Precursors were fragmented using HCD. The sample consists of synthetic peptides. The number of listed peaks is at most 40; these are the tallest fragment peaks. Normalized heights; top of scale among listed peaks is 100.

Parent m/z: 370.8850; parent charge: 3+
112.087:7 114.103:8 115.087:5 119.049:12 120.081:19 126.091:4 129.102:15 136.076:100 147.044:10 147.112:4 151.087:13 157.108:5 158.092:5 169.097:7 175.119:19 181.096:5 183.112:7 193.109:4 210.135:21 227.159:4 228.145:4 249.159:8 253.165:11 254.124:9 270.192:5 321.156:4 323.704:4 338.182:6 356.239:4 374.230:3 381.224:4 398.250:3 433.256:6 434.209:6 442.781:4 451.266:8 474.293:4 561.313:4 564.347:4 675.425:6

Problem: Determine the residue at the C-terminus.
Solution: Arginine (R).

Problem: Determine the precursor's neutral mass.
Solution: Applying (m/z − 1.00728) × 3 yields 1109.633 Da.

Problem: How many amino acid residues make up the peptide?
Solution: It has 8 residues.

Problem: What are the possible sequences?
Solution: YNRLLLYR - confident

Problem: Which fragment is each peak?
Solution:
- 136.08: Imm-Y
- 175.12: y1
- 451.27: y3
- 112.09: Imm-R-NH3
- 338.18: y2
- 433.26: y3-H2O
- 270.19: int RL
- 157.11: y1-H2O
- 158.09: y1-NH3
- 564.35: y4
- 474.29: y7++
- 321.16: y2-NH3

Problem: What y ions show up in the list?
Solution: y1, y2, y3, y4 and y7.

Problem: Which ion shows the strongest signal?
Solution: The annotation at m/z 136.076 is Imm-Y, which stands for the immonium ion of tyrosine.